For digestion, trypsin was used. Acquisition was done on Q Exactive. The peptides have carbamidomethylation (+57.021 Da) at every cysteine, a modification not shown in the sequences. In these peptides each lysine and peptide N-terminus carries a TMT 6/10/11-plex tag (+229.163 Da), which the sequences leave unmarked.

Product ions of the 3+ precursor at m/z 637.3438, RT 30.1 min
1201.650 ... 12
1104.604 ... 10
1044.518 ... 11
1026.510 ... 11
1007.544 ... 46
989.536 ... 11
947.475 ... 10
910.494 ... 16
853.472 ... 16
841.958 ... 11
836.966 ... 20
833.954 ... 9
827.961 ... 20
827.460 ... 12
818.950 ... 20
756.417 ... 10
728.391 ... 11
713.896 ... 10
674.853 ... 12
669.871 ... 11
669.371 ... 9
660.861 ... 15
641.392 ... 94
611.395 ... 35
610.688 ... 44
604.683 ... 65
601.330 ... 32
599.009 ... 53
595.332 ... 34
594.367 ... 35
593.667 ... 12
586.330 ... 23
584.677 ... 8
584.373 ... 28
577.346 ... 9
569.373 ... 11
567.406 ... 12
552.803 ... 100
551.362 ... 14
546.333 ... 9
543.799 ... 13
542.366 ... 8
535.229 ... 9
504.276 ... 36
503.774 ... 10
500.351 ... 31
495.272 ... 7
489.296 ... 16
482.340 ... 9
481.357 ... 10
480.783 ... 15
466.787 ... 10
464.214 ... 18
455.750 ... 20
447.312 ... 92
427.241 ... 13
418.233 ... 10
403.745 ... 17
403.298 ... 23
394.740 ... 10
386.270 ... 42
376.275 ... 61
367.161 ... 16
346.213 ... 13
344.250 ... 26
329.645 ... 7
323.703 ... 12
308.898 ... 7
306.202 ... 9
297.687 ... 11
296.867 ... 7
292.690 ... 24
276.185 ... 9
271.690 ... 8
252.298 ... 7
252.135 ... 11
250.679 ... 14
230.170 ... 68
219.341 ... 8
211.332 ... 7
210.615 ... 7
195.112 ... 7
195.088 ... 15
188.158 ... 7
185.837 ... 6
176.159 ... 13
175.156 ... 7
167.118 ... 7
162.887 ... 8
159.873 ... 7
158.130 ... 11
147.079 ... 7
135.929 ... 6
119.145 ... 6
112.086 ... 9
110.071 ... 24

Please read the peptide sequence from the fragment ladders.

From precursor m/z 637.3438 and charge 3+, the neutral mass comes to 1909.010 Da.

Beginning at water plus a proton (19.018), read the y ions from the C-terminus:
y1 376.275: +357.257 = K(+229.16)
y2 447.312: +71.037 = A
y3 584.373: +137.061 = H
y4 641.392: +57.019 = G
y5 756.417: +115.025 = D
y6 853.472: +97.055 = P
y7 910.494: +57.022 = G
y8 1007.544: +97.050 = P
y9 1104.604: +97.060 = P
y10 1201.650: +97.046 = P
How far from the last y ion to MH+? 708.37 = a gap of unknown composition

b series, reading in from the N-terminus, initial value a proton (1.007):
b1 386.270: +385.263 = R with the terminal +229.16
b2 542.366: +156.096 = R

The complement of y 1201.650 lies 167.01 from b 542.366: S(+79.97)

Result: RRS(+79.97)PPPGPDGHAK, 1909.009 Da (calculated).

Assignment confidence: 99%
Fragment annotation: 376.275 is y1, 447.312 is y2, 584.373 is y3, 292.690 is y3++, 641.392 is y4, 756.417 is y5, 853.472 is y6, 427.241 is y6++, 910.494 is y7, 455.750 is y7++, 1007.544 is y8, 504.276 is y8++, 1104.604 is y9, 552.803 is y9++, 1201.650 is y10, 601.330 is y10++, 386.270 is b1, 542.366 is b2, 271.690 is b2++, 418.233 is y6-H2O++, 989.536 is y8-H2O, 495.272 is y8-H2O++, 543.799 is y9-H2O++, 713.896 is y12-H3PO4++, 611.395 is b3-H3PO4, 306.202 is b3-H3PO4++, 586.330 is b9-H3PO4++, 604.683 is precursor-H3PO4+++, 167.118 is PP-CO internal, 195.088 is GH internal, 195.112 is PP internal, 252.135 is PPG internal, 367.161 is PGPD internal, 464.214 is PPGPD internal, 110.071 is immonium H, 112.086 is immonium R-NH3, 230.170 is cleaved tag